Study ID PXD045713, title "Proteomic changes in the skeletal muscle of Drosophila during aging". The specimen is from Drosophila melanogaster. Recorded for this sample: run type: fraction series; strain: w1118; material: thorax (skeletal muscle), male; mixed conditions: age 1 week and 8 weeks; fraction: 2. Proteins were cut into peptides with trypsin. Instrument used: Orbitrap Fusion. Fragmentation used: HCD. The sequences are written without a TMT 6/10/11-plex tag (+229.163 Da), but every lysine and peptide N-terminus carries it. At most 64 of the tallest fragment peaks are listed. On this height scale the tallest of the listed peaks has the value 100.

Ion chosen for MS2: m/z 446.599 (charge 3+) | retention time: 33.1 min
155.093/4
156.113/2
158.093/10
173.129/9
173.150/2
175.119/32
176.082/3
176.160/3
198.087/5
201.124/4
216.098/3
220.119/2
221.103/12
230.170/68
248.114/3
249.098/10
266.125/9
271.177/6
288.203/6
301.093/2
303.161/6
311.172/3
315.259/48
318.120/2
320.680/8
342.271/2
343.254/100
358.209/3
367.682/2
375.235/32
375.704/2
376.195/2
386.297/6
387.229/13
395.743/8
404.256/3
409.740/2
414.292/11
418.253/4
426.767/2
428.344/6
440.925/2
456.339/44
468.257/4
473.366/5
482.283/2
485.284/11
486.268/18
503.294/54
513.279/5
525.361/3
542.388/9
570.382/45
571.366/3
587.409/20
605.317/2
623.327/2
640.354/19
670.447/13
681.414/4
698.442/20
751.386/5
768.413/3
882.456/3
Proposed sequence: LLNQHQSIR
Est. probability: 99%
Calculated mass: 1336.7778 Da; Bonds covered: 8 of 8; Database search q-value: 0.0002; Protein's organism: Drosophila melanogaster; Precursor neutral mass: 1336.775 Da; Residues whose order the peaks leave open: none
Matched peaks:
- 343.254: b1
- 230.170: tag ion
- 503.294: y4
- 315.259: a1
- 570.382: b3
- 456.339: b2
- 175.119: y1
- 375.235: y3
- 698.442: b4
- 640.354: y5
- 486.268: y4-NH3
- 670.447: a4
- 485.284: y4-H2O
- 158.093: y1-NH3
- 542.388: a3
- 173.129: internal-SI-CO
- 266.125: internal-QH
- 320.680: y5^2+
- 271.177: y2-NH3
- 428.344: a2
- 288.203: y2
- 751.386: y6-NH3
- 198.087: internal-QS-H2O
- 681.414: b4-NH3
- 418.253: b5^2+
- 201.124: internal-SI
- 216.098: internal-QS
- 882.456: y7
- 358.209: y3-NH3
- 768.413: y6
- 409.740: b5-NH3^2+
- 623.327: y5-NH3
- 375.704: y6-H2O^2+
- 482.283: b6^2+
- 440.925: parent-NH3^3+
- 376.195: y6-NH3^2+